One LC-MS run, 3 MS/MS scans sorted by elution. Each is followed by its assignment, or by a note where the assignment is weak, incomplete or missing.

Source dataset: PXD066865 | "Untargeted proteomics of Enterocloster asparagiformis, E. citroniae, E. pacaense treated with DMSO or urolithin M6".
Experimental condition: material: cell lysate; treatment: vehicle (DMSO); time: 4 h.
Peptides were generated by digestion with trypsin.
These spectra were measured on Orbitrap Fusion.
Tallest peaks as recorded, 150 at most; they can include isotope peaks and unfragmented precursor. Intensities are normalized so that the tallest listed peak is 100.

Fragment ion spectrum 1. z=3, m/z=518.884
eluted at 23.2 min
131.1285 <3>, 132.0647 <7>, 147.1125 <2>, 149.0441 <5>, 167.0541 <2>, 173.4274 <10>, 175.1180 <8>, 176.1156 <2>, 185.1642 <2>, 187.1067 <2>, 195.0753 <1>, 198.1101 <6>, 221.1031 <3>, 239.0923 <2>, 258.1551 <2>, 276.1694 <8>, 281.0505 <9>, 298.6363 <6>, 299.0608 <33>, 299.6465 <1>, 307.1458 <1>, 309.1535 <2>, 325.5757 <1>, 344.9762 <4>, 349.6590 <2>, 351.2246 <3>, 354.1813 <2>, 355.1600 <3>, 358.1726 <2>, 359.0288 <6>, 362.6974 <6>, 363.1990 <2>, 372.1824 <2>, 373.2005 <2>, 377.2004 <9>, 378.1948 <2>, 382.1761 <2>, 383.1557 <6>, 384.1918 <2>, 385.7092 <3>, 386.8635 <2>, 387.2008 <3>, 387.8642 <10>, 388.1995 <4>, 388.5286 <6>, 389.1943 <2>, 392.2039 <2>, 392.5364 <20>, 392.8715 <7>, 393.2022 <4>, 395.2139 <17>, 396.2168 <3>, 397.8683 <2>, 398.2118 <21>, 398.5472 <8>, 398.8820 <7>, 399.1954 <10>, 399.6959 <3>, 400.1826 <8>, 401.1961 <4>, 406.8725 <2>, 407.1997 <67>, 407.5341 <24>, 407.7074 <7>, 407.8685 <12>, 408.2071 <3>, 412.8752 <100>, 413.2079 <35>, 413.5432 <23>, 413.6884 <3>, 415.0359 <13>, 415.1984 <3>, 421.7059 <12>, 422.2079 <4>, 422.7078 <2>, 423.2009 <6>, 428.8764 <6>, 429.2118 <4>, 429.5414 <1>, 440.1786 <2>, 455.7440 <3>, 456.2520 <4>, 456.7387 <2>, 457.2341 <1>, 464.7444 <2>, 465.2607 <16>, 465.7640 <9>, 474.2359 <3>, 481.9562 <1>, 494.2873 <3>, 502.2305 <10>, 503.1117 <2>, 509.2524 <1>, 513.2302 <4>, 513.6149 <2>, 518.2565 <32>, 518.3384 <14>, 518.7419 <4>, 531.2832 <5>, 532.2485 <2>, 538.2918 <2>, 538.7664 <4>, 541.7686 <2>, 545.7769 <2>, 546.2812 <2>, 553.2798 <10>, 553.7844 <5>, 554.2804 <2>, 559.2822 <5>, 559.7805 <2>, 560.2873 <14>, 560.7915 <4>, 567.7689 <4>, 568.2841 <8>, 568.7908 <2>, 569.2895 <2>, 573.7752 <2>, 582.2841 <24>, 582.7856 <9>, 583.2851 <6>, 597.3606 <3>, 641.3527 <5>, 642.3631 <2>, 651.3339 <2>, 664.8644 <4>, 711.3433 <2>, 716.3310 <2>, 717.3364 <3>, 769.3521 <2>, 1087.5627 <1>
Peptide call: unknown

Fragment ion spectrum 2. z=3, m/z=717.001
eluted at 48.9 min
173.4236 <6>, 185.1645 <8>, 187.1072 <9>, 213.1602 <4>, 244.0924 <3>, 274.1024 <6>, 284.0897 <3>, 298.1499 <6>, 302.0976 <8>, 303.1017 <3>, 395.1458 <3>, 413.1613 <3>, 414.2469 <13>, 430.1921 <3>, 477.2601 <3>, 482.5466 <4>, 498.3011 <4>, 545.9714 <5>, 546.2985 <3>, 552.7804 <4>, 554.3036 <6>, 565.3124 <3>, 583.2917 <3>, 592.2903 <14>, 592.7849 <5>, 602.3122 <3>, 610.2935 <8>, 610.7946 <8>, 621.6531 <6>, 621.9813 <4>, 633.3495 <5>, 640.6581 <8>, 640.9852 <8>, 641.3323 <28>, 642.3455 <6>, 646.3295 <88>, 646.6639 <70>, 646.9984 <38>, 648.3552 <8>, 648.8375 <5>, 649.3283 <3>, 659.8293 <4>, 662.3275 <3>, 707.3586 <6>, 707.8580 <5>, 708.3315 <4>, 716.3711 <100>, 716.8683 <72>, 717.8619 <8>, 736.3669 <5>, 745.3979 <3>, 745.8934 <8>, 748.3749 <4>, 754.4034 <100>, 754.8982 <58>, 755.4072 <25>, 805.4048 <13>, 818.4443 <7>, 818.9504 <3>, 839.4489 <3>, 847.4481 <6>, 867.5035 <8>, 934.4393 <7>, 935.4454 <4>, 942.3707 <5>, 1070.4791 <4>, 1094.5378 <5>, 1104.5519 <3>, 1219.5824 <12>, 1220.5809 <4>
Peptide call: unassigned

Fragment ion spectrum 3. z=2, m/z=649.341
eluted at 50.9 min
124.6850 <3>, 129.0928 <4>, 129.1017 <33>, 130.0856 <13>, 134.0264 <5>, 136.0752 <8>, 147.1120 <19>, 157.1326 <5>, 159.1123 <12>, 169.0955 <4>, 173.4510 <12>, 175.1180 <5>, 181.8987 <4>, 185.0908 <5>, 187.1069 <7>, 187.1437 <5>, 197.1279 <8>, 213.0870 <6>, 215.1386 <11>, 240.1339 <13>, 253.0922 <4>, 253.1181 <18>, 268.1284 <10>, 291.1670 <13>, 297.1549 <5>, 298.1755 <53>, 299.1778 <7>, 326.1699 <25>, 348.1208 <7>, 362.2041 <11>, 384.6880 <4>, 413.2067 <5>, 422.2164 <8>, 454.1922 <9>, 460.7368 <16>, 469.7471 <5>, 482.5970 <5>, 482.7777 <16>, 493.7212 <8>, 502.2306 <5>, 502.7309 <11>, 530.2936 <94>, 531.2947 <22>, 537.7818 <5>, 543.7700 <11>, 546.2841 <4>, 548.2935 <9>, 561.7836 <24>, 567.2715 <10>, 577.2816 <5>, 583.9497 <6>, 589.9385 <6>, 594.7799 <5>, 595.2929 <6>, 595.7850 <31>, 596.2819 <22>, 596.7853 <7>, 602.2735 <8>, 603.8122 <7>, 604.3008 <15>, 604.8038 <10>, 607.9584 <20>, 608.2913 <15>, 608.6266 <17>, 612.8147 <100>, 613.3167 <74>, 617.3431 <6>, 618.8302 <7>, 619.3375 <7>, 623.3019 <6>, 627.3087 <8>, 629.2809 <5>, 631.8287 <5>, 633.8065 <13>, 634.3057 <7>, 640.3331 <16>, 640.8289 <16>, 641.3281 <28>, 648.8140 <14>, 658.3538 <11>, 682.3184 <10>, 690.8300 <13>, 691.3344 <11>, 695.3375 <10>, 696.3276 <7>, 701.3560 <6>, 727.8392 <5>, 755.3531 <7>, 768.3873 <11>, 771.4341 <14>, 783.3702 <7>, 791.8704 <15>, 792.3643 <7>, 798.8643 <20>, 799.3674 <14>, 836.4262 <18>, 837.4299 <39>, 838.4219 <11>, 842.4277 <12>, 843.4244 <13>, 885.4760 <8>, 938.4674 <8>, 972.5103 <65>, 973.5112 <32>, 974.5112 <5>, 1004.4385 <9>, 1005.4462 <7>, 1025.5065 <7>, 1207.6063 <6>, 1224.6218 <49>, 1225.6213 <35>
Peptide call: no confident match